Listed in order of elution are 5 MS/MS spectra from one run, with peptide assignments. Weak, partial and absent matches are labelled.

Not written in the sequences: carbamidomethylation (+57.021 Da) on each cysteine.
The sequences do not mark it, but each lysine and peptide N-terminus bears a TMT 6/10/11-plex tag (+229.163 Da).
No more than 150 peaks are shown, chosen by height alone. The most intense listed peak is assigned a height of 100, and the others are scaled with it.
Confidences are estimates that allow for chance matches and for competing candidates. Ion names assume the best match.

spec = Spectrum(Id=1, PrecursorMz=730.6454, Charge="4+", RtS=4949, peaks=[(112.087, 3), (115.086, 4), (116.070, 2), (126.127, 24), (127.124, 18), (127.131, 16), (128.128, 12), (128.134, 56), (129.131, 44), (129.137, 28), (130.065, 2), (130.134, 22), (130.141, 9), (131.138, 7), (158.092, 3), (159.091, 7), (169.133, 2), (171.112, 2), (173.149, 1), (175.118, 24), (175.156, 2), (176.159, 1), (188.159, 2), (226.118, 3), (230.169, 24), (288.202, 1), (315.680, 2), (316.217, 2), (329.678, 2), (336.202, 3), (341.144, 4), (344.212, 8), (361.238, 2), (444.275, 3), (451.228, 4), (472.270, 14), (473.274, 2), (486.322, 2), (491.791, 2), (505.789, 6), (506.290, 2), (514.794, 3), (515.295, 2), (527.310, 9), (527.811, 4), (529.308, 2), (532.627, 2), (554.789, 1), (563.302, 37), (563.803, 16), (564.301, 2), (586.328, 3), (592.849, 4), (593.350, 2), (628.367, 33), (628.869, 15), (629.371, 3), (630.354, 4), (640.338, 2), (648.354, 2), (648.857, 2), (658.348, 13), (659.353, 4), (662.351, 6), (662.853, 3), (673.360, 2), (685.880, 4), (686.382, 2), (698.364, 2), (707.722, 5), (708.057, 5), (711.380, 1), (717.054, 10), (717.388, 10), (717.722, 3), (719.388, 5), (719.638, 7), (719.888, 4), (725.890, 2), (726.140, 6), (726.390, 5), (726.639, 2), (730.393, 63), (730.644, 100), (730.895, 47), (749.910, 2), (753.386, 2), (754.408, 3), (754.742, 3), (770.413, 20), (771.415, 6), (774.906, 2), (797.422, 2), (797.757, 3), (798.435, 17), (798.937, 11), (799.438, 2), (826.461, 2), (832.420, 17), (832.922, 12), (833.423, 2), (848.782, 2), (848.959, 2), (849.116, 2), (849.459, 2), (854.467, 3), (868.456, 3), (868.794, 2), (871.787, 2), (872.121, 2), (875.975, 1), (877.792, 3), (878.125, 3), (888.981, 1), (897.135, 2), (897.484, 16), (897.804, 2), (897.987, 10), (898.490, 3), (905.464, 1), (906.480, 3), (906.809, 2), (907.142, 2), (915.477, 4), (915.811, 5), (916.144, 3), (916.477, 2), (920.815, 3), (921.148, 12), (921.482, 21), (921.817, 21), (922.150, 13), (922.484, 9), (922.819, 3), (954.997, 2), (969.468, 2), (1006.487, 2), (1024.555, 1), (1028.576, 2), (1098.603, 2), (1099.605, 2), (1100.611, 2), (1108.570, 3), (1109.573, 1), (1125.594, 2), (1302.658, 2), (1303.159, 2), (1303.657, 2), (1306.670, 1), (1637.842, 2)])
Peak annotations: 175.118 = y1 | 288.202 = y2 | 529.308 = y5 | 586.328 = y6 | 673.360 = y7 | 770.413 = y8 | 592.849 = y10²⁺ | 628.367 = y11²⁺ | 685.880 = y12²⁺ | 749.910 = y13²⁺ | 798.435 = y14²⁺ | 532.627 = y14³⁺ | 848.959 = y15²⁺ | 897.484 = y16²⁺ | 954.997 = y17²⁺ | 754.408 = y20³⁺ | 344.212 = b1 | 472.270 = b2 | 658.348 = b3 | 854.467 = b5 | 505.789 = b6²⁺ | 1125.594 = b7 | 563.302 = b7²⁺ | 662.351 = b9²⁺ | 774.906 = b11²⁺ | 832.420 = b12²⁺ | 717.054 = b15³⁺ | 797.422 = b18³⁺ | 848.782 = b20³⁺ | 877.792 = b21³⁺ | 915.477 = b22³⁺ | 158.092 = y1-NH3 | 753.386 = y8-NH3 | 640.338 = b3-H2O | 1108.570 = b7-NH3 | 554.789 = b7-NH3²⁺ | 1306.670 = b9-NH3 | 316.217 = a1 | 444.275 = a2 | 630.354 = a3 | 725.890 = parent-H2O⁴⁺ | 726.140 = parent-NH3⁴⁺ | 730.393 = parent⁴⁺ | 226.118 = int(PQ) | 341.144 = int(PQD) | 486.322 = int(AGK) | 826.461 = int(PQDAGK) | 112.087 = imm(R-NH3) | 159.091 = imm(W) | 230.169 = cleaved tag | 126.127 = tag reporter | 127.124 = tag reporter | 127.131 = tag reporter | 128.128 = tag reporter | 128.134 = tag reporter | 129.131 = tag reporter | 129.137 = tag reporter | 130.134 = tag reporter | 130.141 = tag reporter | 131.138 = tag reporter | 473.274 = b2 isotope | 506.290 = b6²⁺ isotope | 563.803 = b7²⁺ isotope | 564.301 = b7²⁺ 2nd isotope | 593.350 = y10²⁺ isotope | 628.869 = y11²⁺ isotope | 629.371 = y11²⁺ 2nd isotope | 659.353 = b3 isotope | 662.853 = b9²⁺ isotope | 686.382 = y12²⁺ isotope | 717.388 = b15³⁺ isotope | 717.722 = b15³⁺ 2nd isotope | 726.390 = parent-NH3⁴⁺ isotope | 726.639 = parent-NH3⁴⁺ 2nd isotope | 730.644 = parent⁴⁺ isotope | 730.895 = parent⁴⁺ 2nd isotope | 754.742 = y20³⁺ isotope | 771.415 = y8 isotope | 797.757 = b18³⁺ isotope | 798.937 = y14²⁺ isotope | 799.438 = y14²⁺ 2nd isotope | 832.922 = b12²⁺ isotope | 833.423 = b12²⁺ 2nd isotope | 849.116 = b20³⁺ isotope | 849.459 = y15²⁺ isotope | 878.125 = b21³⁺ isotope | 897.987 = y16²⁺ isotope | 898.490 = y16²⁺ 2nd isotope | 915.811 = b22³⁺ isotope | 916.144 = b22³⁺ 2nd isotope | 916.477 = b22³⁺ 3rd isotope | 1109.573 = b7-NH3 isotope
First choice: NQWPVRDPTPQDAGKPSGPGSIR as its M+1 isotope
Certainty: 99%
Modifications: only the fixed ones; Formula: C122[13C]8H206N36[15N]2O38; Backbone bonds with an ion: 19 of 22; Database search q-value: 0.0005; Organism: Mus musculus

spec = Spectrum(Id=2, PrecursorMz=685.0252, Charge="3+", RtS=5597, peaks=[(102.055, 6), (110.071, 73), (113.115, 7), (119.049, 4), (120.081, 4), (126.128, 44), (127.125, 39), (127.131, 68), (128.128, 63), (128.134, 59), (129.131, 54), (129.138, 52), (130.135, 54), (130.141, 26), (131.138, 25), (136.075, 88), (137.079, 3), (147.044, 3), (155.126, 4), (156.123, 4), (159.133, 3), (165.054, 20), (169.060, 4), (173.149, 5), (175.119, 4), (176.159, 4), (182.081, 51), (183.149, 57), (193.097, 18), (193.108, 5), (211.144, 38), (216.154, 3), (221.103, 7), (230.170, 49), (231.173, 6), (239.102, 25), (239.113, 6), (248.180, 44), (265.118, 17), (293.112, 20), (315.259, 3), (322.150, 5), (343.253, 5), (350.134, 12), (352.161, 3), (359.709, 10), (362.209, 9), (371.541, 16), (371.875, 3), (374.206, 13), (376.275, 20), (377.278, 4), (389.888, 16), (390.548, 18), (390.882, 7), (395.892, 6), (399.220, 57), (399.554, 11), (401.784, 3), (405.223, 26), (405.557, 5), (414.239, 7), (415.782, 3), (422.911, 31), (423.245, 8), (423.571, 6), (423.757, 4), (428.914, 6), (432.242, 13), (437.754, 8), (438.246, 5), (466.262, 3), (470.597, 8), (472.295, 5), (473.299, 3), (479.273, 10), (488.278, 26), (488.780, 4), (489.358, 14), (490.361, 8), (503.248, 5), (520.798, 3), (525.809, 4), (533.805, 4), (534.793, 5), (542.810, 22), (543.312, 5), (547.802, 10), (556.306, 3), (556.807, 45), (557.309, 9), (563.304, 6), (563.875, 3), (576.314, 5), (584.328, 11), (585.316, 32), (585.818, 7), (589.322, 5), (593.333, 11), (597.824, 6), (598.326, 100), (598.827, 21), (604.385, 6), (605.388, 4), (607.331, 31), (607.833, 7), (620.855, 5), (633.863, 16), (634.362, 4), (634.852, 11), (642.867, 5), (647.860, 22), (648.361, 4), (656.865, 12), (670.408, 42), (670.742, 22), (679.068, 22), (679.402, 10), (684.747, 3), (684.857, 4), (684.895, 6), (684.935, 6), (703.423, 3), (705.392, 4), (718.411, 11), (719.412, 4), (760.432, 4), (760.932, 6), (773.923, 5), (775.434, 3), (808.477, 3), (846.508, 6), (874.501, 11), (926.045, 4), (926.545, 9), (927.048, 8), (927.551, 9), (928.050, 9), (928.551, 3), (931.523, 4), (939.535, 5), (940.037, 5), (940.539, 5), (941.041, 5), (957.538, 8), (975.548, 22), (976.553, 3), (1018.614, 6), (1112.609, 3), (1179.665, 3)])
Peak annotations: nothing assigned
First choice: no peptide assigned

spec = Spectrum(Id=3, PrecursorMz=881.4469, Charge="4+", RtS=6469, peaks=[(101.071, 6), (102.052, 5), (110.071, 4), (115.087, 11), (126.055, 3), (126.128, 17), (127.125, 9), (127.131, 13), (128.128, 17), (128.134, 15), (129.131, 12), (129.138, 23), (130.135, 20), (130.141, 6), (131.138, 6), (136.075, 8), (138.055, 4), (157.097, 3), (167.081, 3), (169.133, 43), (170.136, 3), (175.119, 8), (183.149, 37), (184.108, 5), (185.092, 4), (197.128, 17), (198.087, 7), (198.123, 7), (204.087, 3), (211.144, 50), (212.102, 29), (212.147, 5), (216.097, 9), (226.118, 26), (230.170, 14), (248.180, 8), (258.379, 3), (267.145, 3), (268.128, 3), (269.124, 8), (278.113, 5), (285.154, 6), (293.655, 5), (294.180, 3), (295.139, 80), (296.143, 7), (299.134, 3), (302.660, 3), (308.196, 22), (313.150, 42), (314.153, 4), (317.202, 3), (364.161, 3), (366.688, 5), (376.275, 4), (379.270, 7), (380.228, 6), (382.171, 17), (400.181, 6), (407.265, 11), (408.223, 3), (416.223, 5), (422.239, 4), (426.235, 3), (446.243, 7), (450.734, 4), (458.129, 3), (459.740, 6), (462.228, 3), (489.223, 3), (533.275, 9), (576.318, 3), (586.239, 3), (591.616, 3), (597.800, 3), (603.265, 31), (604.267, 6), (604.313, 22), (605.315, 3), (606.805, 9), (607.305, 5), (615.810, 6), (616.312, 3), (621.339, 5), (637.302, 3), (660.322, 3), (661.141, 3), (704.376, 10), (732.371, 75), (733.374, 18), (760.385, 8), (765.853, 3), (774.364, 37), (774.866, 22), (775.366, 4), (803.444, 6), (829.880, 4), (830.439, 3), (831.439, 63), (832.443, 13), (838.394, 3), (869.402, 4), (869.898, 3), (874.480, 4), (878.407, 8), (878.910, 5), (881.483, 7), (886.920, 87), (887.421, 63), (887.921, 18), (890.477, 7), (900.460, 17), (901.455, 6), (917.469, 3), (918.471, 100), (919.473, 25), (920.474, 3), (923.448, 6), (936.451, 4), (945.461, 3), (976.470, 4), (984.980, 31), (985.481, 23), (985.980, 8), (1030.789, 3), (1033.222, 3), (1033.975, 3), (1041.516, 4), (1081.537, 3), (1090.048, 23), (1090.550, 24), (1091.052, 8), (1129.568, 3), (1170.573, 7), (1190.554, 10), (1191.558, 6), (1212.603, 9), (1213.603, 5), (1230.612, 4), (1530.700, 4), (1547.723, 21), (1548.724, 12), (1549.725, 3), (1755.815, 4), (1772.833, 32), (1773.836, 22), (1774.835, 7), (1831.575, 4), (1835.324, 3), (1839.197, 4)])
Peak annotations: 175.119 = y1 | 489.223 = y4 | 603.265 = y5 | 1547.723 = y11 | 774.364 = y11²⁺ | 838.394 = y12²⁺ | 1772.833 = y13 | 886.920 = y13²⁺ | 591.616 = y13³⁺ | 936.451 = y14²⁺ | 984.980 = y15²⁺ | 1041.516 = y16²⁺ | 1090.048 = y17²⁺ | 317.202 = b1 | 446.243 = b2 | 533.275 = b3 | 604.313 = b4 | 732.371 = b5 | 831.439 = b6 | 918.471 = b7 | 1129.568 = b9 | 1230.612 = b10 | 586.239 = y5-NH3 | 1530.700 = y11-NH3 | 765.853 = y11-NH3²⁺ | 829.880 = y12-NH3²⁺ | 1755.815 = y13-NH3 | 878.407 = y13-NH3²⁺ | 976.470 = y15-NH3²⁺ | 1081.537 = y17-NH3²⁺ | 900.460 = b7-H2O | 1212.603 = b10-H2O | 576.318 = a4 | 704.376 = a5 | 803.444 = a6 | 890.477 = a7 | 157.097 = int(SP-CO) | 167.081 = int(SP-H2O) | 169.133 = int(PV-CO) | 183.149 = int(IP-CO) | 184.108 = int(PN-CO) | 185.092 = int(SP) | 197.128 = int(PV) | 198.087 = int(NT-H2O) | 198.123 = int(PQ-CO) | 211.144 = int(IP) | 212.102 = int(PN) | 216.097 = int(NT) | 226.118 = int(PQ) | 269.124 = int(NGP) | 294.180 = int(PVP) | 295.139 = int(PNT-H2O) | 299.134 = int(SPN) | 308.196 = int(PLP) | 313.150 = int(PNT) | 400.181 = int(SPNT) | 407.265 = int(PLPV) | 422.239 = int(PVPQ) | 426.235 = int(PNTI) | 830.439 = int(PNTCK) | 945.461 = int(PNTCKD) | 101.071 = imm(Q) | 230.170 = cleaved tag | 126.128 = tag reporter | 127.125 = tag reporter | 127.131 = tag reporter | 128.128 = tag reporter | 128.134 = tag reporter | 129.131 = tag reporter | 129.138 = tag reporter | 130.135 = tag reporter | 130.141 = tag reporter | 131.138 = tag reporter | 170.136 = int(PV-CO) isotope | 212.147 = int(IP) isotope | 296.143 = int(PNT-H2O) isotope | 314.153 = int(PNT) isotope | 604.267 = y5 isotope | 605.315 = b4 isotope | 733.374 = b5 isotope | 774.866 = y11²⁺ isotope | 775.366 = y11²⁺ 2nd isotope | 832.443 = b6 isotope | 878.910 = y13-NH3²⁺ isotope | 887.421 = y13²⁺ isotope | 887.921 = y13²⁺ 2nd isotope | 919.473 = b7 isotope | 920.474 = b7 2nd isotope | 985.481 = y15²⁺ isotope | 985.980 = y15²⁺ 2nd isotope | 1090.550 = y17²⁺ isotope | 1091.052 = y17²⁺ 2nd isotope | 1213.603 = b10-H2O isotope | 1548.724 = y11 isotope | 1549.725 = y11 2nd isotope | 1773.836 = y13 isotope | 1774.835 = y13 2nd isotope
First choice: SESAQVSPNTIPLPVPQPNTCKDNGPCR as its M+1 isotope
Certainty: 90%
Modifications: only the fixed ones; Formula: C143[13C]8H247N41[15N]2O49S2; Backbone bonds with an ion: 19 of 27; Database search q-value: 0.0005; Organism: Mus musculus

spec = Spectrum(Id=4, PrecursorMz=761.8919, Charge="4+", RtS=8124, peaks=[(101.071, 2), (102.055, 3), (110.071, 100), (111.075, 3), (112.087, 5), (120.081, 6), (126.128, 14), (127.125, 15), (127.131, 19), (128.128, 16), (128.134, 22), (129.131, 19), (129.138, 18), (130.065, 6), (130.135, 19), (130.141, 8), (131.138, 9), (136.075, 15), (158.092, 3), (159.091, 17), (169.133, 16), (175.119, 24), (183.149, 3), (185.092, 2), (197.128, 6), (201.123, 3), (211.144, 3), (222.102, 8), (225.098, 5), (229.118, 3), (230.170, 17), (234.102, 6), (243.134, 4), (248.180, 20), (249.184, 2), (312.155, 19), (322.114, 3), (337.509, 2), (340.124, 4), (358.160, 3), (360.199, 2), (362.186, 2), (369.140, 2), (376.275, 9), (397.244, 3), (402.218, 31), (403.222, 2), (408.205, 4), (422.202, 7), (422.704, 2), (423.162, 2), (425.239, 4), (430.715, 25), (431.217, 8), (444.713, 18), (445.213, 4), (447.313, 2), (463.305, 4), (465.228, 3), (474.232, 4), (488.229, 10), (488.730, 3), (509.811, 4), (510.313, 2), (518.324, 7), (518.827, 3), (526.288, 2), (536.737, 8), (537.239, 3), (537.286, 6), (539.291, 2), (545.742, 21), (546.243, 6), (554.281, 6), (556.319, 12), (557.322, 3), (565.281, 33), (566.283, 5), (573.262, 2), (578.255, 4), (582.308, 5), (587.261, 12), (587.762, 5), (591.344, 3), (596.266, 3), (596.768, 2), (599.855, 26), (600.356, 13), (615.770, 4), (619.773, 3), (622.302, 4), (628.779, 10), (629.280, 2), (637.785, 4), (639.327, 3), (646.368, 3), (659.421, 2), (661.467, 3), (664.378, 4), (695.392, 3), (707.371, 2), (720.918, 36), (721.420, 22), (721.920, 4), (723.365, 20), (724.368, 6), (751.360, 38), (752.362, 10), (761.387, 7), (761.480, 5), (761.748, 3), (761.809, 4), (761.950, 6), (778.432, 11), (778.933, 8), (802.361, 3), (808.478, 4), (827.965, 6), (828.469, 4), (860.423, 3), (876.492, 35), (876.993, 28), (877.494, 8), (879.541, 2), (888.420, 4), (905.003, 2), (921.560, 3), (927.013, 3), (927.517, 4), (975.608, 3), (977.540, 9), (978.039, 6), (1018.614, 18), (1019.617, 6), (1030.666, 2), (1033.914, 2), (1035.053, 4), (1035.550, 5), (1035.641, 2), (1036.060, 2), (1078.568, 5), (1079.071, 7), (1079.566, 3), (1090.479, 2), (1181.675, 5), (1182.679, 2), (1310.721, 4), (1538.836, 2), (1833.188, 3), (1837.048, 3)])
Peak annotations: 175.119 = y1 | 360.199 = y3 | 556.319 = y5 | 1035.641 = y9 | 518.324 = y9²⁺ | 599.855 = y10²⁺ | 664.378 = y11²⁺ | 720.918 = y12²⁺ | 778.432 = y13²⁺ | 827.965 = y14²⁺ | 876.492 = y15²⁺ | 927.013 = y16²⁺ | 977.540 = y17²⁺ | 1035.053 = y18²⁺ | 1078.568 = y19²⁺ | 402.218 = b2 | 565.281 = b3 | 751.360 = b4 | 888.420 = b5 | 444.713 = b5²⁺ | 488.229 = b6²⁺ | 1090.479 = b7 | 545.742 = b7²⁺ | 596.266 = b8²⁺ | 802.361 = b12²⁺ | 158.092 = y1-NH3 | 539.291 = y5-NH3 | 695.392 = y6-NH3 | 808.478 = y7-NH3 | 921.560 = y8-NH3 | 1018.614 = y9-NH3 | 509.811 = y9-NH3²⁺ | 1181.675 = y10-NH3 | 591.344 = y10-NH3²⁺ | 1310.721 = y11-NH3 | 1538.836 = y13-NH3 | 536.737 = b7-H2O²⁺ | 587.261 = b8-H2O²⁺ | 637.785 = b9-H2O²⁺ | 537.286 = a3 | 723.365 = a4 | 860.423 = a5 | 169.133 = int(PV-CO) | 183.149 = int(PL-CO) | 197.128 = int(PV) | 201.123 = int(DL-CO) | 211.144 = int(PL) | 225.098 = int(HS) | 229.118 = int(DL) | 243.134 = int(LE) | 312.155 = int(PVD) | 322.114 = int(HSD-H2O) | 340.124 = int(HSD) | 358.160 = int(DLE) | 425.239 = int(PVDL) | 554.281 = int(PVDLE) | 101.071 = imm(Q) | 102.055 = imm(E) | 110.071 = imm(H) | 112.087 = imm(R-NH3) | 136.075 = imm(Y) | 159.091 = imm(W) | 230.170 = cleaved tag | 126.128 = tag reporter | 127.125 = tag reporter | 127.131 = tag reporter | 128.128 = tag reporter | 128.134 = tag reporter | 129.131 = tag reporter | 129.138 = tag reporter | 130.135 = tag reporter | 130.141 = tag reporter | 131.138 = tag reporter | 111.075 = imm(H) isotope | 403.222 = b2 isotope | 445.213 = b5²⁺ isotope | 488.730 = b6²⁺ isotope | 510.313 = y9-NH3²⁺ isotope | 518.827 = y9²⁺ isotope | 537.239 = b7-H2O²⁺ isotope | 546.243 = b7²⁺ isotope | 557.322 = y5 isotope | 566.283 = b3 isotope | 587.762 = b8-H2O²⁺ isotope | 596.768 = b8²⁺ isotope | 600.356 = y10²⁺ isotope | 721.420 = y12²⁺ isotope | 721.920 = y12²⁺ 2nd isotope | 724.368 = a4 isotope | 752.362 = b4 isotope | 778.933 = y13²⁺ isotope | 828.469 = y14²⁺ isotope | 876.993 = y15²⁺ isotope | 877.494 = y15²⁺ 2nd isotope | 927.517 = y16²⁺ isotope | 978.039 = y17²⁺ isotope | 1019.617 = y9-NH3 isotope | 1035.550 = y18²⁺ isotope | 1036.060 = y18²⁺ 2nd isotope | 1079.071 = y19²⁺ isotope | 1079.566 = y19²⁺ 2nd isotope | 1182.679 = y10-NH3 isotope
First choice: GDYWHSDTTPVDLEYPLLRPVGQR as its M+1 isotope
Certainty: 99%
Modifications: only the fixed ones; Formula: C135[13C]4H208N35[15N]O41; Backbone bonds with an ion: 17 of 23; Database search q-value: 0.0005; Organism: Mus musculus

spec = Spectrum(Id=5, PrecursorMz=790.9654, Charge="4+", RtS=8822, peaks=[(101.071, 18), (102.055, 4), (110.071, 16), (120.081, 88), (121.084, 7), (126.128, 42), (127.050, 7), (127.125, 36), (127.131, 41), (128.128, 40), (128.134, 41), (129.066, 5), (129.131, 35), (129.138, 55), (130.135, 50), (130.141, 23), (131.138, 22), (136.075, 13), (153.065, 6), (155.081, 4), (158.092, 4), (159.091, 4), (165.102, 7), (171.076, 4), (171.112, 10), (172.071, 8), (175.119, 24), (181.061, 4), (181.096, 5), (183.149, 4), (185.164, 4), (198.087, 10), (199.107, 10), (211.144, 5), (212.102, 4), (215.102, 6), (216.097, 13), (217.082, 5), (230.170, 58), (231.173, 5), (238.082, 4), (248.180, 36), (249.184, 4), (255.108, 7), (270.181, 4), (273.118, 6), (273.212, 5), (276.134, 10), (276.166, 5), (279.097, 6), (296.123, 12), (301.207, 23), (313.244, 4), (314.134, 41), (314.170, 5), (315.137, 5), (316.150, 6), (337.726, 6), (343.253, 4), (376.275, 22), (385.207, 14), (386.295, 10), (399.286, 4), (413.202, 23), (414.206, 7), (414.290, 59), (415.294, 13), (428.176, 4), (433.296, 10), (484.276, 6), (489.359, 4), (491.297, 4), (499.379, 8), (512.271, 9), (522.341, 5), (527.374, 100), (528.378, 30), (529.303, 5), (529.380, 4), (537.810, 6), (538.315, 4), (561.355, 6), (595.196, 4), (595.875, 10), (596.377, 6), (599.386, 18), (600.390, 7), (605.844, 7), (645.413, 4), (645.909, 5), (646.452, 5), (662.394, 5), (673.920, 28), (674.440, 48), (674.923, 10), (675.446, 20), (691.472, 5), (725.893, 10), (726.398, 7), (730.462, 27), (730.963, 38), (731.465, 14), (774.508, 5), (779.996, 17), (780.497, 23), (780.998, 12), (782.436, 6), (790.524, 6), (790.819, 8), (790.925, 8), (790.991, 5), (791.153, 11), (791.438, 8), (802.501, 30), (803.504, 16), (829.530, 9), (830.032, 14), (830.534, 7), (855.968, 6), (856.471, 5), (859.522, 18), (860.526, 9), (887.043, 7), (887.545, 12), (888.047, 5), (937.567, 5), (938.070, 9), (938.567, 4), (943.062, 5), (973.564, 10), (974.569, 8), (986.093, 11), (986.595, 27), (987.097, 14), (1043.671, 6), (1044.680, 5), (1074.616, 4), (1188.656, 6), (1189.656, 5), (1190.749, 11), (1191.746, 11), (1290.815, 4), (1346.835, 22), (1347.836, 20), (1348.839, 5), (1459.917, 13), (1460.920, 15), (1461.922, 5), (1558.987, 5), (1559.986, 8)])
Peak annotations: 175.119 = y1 | 276.166 = y2 | 599.386 = y5 | 1043.671 = y7 | 522.341 = y7²⁺ | 1190.749 = y8 | 595.875 = y8²⁺ | 645.413 = y9²⁺ | 1346.835 = y10 | 673.920 = y10²⁺ | 1459.917 = y11 | 730.462 = y11²⁺ | 1558.987 = y12 | 779.996 = y12²⁺ | 829.530 = y13²⁺ | 887.043 = y14²⁺ | 937.567 = y15²⁺ | 986.093 = y16²⁺ | 301.207 = b1 | 414.290 = b2 | 527.374 = b3 | 674.440 = b4 | 802.501 = b5 | 859.522 = b6 | 973.564 = b7 | 1074.616 = b8 | 1188.656 = b9 | 158.092 = y1-NH3 | 273.212 = a1 | 386.295 = a2 | 499.379 = a3 | 646.452 = a4 | 774.508 = a5 | 171.112 = int(LG) | 172.071 = int(GN) | 181.096 = int(PT-H2O) | 183.149 = int(PL-CO) | 198.087 = int(NT-H2O) | 199.107 = int(PT) | 211.144 = int(PL) | 212.102 = int(NP) | 215.102 = int(DV) | 216.097 = int(NT) | 217.082 = int(TD) | 255.108 = int(GNT-H2O) | 270.181 = int(VLG) | 273.118 = int(GNT) | 276.134 = int(FQ) | 296.123 = int(PTD-H2O) | 314.134 = int(PTD) | 314.170 = int(DVV) | 316.150 = int(TDV) | 413.202 = int(PTDV) | 428.176 = int(NPTD) | 512.271 = int(PTDVV) | 101.071 = imm(Q) | 120.081 = imm(F) | 230.170 = cleaved tag | 126.128 = tag reporter | 127.125 = tag reporter | 127.131 = tag reporter | 128.128 = tag reporter | 128.134 = tag reporter | 129.131 = tag reporter | 129.138 = tag reporter | 130.135 = tag reporter | 130.141 = tag reporter | 131.138 = tag reporter | 121.084 = imm(F) isotope | 231.173 = cleaved tag isotope | 315.137 = int(PTD) isotope | 414.206 = int(PTDV) isotope | 415.294 = b2 isotope | 528.378 = b3 isotope | 529.380 = b3 2nd isotope | 596.377 = y8²⁺ isotope | 600.390 = y5 isotope | 645.909 = y9²⁺ isotope | 675.446 = b4 isotope | 730.963 = y11²⁺ isotope | 731.465 = y11²⁺ 2nd isotope | 780.497 = y12²⁺ isotope | 780.998 = y12²⁺ 2nd isotope | 803.504 = b5 isotope | 830.032 = y13²⁺ isotope | 830.534 = y13²⁺ 2nd isotope | 860.526 = b6 isotope | 887.545 = y14²⁺ isotope | 888.047 = y14²⁺ 2nd isotope | 938.070 = y15²⁺ isotope | 938.567 = y15²⁺ 2nd isotope | 974.569 = b7 isotope | 986.595 = y16²⁺ isotope | 987.097 = y16²⁺ 2nd isotope | 1044.680 = y7 isotope | 1189.656 = b9 isotope | 1191.746 = y8 isotope | 1347.836 = y10 isotope | 1348.839 = y10 2nd isotope | 1460.920 = y11 isotope | 1461.922 = y11 2nd isotope | 1559.986 = y12 isotope
First choice: AIIFQGNTNPTDVVLGVFSKPLITR as its M+2 isotope
Certainty: 99%
Modifications: only the fixed ones; Formula: C140[13C]8H242N34[15N]2O39; Backbone bonds with an ion: 21 of 24; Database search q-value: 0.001; Organism: Mus musculus

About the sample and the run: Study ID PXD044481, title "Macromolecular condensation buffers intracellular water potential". The specimen is from Mus musculus. Primary mouse lung fibroblasts were adapted for two weeks to different temperatures and medium osmolarities to study proteome and phosphoproteome adaptation to changes in water potential. Ten samples (five conditions in duplicate) were TMT-labelled, pooled and fractionated. The sample: material: primary lung fibroblasts; tmt channels: control, hypoosmotic, hyperosmotic, low temperature, high temperature (duplicates) mixed in one run. For digestion, trypsin was used. Mass spectrometer Q Exactive, fragmentation HCD.